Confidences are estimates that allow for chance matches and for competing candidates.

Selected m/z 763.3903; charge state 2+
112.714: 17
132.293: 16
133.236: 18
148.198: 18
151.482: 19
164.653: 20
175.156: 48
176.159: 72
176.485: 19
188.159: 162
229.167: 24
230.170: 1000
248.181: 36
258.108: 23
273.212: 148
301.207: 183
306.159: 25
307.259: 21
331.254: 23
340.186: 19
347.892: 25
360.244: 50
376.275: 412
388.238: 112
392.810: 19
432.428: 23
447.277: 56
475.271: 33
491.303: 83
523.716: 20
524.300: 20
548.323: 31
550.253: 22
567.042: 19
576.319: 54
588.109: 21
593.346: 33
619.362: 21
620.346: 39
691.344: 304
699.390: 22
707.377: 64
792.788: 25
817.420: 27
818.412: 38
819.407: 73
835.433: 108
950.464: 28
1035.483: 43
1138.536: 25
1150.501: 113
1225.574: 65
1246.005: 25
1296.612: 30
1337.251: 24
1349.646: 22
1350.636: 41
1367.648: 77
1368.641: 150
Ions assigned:
y1	376.275
y2	491.303
y3	620.346
y4	707.377
y5	835.433
y6	950.464
y8	1138.536
y9	1225.574
b1	301.207
b2	388.238
b3	475.271
b4	576.319
b5	691.344
b6	819.407
b8	1035.483
b9	1150.501
y5-H2O	817.420
y5-NH3	818.412
a1	273.212
a2	360.244
a3	447.277
a4	548.323
whole tag	230.170
Proposed peptide: (tmt)-ASSTDQSEDK(tmt), 0.99
Modifications: a TMT 6/10/11-plex tag on the N-terminus and a TMT 6/10/11-plex tag on K10 | Elemental formula: C56[13C]8H106N14[15N]2O26 | Calculated monoisotopic mass: 1524.7673 Da | Mass error: -0.8 ppm | Matched intensity: 72% | Backbone bonds with an ion: 9 of 9 | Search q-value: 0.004 | Protein: BTB/POZ domain-containing protein KCTD12 (KCTD12, Q96CX2) | Position in protein: 303-312 | Neutral mass: 1524.766 Da | Stretches of unproven order: none

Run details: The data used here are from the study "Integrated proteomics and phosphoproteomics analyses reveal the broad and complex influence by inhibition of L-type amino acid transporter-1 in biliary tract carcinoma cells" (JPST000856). Organism(s): Homo sapiens. Experimental condition: strain: KKU-213; material: biliary tract cancer cells; extract: whole proteome. Cleaved with trypsin. Spectra were acquired on Q Exactive.